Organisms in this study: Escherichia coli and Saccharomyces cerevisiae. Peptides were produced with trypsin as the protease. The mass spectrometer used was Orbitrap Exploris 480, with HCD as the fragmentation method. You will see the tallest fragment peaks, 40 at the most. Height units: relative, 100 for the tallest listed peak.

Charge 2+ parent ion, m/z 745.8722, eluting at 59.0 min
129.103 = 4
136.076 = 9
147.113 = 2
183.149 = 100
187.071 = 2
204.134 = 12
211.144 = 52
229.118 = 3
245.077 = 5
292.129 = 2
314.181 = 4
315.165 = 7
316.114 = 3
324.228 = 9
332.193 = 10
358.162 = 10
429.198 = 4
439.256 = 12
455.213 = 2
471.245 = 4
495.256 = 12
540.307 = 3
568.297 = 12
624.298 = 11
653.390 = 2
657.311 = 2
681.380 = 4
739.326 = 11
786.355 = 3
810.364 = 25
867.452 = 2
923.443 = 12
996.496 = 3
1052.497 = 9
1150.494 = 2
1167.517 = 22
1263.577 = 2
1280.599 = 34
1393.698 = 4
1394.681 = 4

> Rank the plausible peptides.
PILDEIADEYQGK [99%]

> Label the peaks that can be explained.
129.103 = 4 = y1-H2O
136.076 = 9 = Imm-Y
147.113 = 2 = y1
183.149 = 100 = a2
187.071 = 2 = int AD
204.134 = 12 = y2
211.144 = 52 = b2
229.118 = 3 = int LD
245.077 = 5 = int DE
292.129 = 2 = int YQ
314.181 = 4 = y3-H2O
315.165 = 7 = y3-NH3
316.114 = 3 = int ADE
324.228 = 9 = b3
332.193 = 10 = y3
358.162 = 10 = int LDE
429.198 = 4 = int DEIA
439.256 = 12 = b4
455.213 = 2 = unknown
471.245 = 4 = int ILDE
495.256 = 12 = y4
540.307 = 3 = a5
568.297 = 12 = b5
624.298 = 11 = y5
653.390 = 2 = a6
657.311 = 2 = unknown
681.380 = 4 = b6
739.326 = 11 = y6
786.355 = 3 = unknown
810.364 = 25 = y7
867.452 = 2 = b8
923.443 = 12 = y8
996.496 = 3 = b9
1052.497 = 9 = y9
1150.494 = 2 = y10-NH3
1167.517 = 22 = y10
1263.577 = 2 = y11-NH3
1280.599 = 34 = y11
1393.698 = 4 = unknown
1394.681 = 4 = unknown

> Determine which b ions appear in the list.
b2, b3, b4, b5, b6, b8 and b9.

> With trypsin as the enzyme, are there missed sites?
None were missed.

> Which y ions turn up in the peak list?
y1, y2, y3, y4, y5, y6, y7, y8, y9, y10 and y11.